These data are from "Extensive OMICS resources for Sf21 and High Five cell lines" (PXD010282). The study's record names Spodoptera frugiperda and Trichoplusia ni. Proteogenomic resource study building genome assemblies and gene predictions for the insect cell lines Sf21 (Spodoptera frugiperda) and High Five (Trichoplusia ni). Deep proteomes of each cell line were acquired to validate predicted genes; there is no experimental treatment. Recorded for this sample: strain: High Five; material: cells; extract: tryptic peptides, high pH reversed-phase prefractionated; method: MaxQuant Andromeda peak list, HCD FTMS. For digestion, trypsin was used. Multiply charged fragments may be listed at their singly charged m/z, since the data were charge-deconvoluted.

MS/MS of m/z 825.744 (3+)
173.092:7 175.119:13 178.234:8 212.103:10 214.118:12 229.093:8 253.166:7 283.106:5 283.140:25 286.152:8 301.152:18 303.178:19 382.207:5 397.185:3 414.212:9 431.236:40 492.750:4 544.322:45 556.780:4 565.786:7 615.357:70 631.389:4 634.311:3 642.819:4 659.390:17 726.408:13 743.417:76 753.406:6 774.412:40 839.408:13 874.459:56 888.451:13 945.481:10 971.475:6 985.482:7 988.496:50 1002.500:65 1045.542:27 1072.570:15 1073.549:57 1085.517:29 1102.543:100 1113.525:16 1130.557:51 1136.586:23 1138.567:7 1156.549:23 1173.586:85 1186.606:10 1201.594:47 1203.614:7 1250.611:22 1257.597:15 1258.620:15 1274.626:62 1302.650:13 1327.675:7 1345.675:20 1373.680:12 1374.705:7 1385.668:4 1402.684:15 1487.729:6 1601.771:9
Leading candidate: LREFIDNGGAGATANNMQALQQR, 99%
Calculated monoisotopic mass: 2474.2085 Da | Observed mass: 2474.210 Da | Order not shown by the fragments: L1-I5
Annotation: int(AT) (173.092), y1 (175.119), int(NN) (229.093), b2-NH3 (253.166), y2-NH3 (286.152), int(AGAT) (301.152), y2 (303.178), b3-NH3 (382.207), y3-NH3 (414.212), y3 (431.236), b9-H2O²⁺ (492.750), y4 (544.322), b11-H2O²⁺ (556.780), b11²⁺ (565.786), y5 (615.357), a5 (631.389), b13-H2O²⁺ (642.819), b5 (659.390), y6 (743.417), b6 (774.412), y7 (874.459), b7 (888.451), b8 (945.481), y8-NH3 (971.475), b9-NH3 (985.482), y8 (988.496), b9 (1002.500), a10 (1045.542), b10 (1073.549), y9-NH3 (1085.517), y9 (1102.543), b11-NH3 (1113.525), b11 (1130.557), y10-NH3 (1156.549), y10 (1173.586), b12 (1201.594), y11-NH3 (1257.597), y11 (1274.626), b13 (1302.650), y12-H2O (1327.675), y12 (1345.675), b14 (1373.680), y13-NH3 (1385.668), y13 (1402.684), b15 (1487.729), b16 (1601.771)